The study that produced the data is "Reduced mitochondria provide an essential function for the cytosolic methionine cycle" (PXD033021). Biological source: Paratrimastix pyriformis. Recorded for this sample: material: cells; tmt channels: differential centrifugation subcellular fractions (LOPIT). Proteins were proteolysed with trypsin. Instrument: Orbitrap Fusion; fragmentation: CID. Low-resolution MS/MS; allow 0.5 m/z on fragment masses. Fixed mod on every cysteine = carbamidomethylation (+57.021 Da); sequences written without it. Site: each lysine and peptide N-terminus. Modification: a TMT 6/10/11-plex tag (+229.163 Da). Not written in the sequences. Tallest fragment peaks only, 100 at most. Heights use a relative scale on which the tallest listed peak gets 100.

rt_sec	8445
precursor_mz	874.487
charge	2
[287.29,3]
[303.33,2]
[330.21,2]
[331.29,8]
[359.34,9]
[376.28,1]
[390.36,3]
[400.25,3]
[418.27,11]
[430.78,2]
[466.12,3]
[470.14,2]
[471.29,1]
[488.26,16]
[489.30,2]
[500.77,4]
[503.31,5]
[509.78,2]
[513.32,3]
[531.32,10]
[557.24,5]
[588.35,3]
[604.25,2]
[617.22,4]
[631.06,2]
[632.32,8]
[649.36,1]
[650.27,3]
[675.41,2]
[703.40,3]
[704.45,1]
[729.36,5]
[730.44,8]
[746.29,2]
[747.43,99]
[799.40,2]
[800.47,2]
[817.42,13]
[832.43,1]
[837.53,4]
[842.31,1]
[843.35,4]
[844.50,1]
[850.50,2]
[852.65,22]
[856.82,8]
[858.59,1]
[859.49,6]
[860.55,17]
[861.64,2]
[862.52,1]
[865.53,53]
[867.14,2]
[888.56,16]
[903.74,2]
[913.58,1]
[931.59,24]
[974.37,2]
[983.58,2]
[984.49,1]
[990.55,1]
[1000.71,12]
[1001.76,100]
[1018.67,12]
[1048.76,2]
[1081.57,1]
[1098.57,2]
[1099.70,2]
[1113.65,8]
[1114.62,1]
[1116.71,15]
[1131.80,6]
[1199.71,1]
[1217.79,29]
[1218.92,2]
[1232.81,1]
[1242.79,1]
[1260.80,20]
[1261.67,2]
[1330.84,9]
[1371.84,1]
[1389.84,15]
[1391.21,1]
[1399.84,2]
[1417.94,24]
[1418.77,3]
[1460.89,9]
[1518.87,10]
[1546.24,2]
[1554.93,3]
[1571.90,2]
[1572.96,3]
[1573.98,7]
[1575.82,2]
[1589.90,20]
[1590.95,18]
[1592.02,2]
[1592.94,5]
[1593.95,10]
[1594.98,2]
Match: TSLTDLASLEEALR [secure, 99%]
Monoisotopic mass: 1746.9566 Da
Share of listed intensity explained: 73%
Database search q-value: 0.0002
Protein match: 3-beta hydroxysteroid dehydrogenase (PAPYR_2135, A0ABQ8UQW1)
Protein positions: 56-69
Protein's organism: Paratrimastix pyriformis
Precursor neutral mass: 1746.959 Da
Ion assignments: y3 359.34; y4 488.26; y7 817.42; y8 888.56; y9 1001.76; y10 1116.71; y11 1217.79; y12 1330.84; y13 1417.94; b1 331.29; b2 418.27; b3 531.32; b4 632.32; b5 747.43; b6 860.55; b7 931.59; b8 1018.67; b9 1131.80; b10 1260.80; b11 1389.84; b12 1460.89; b13 1573.98; y7-NH3 800.47; y9-H2O 983.58; b2-H2O 400.25; b3-H2O 513.32; b5-H2O 729.36; b8-H2O 1000.71; b9-H2O 1113.65; a1 303.33; a2 390.36; a3 503.31; p-H2O 2+ 865.53; y4 isotope 489.30; b6 isotope 861.64; y9-H2O isotope 984.49; b9-H2O isotope 1114.62; y11 isotope 1218.92; b10 isotope 1261.67; y13 isotope 1418.77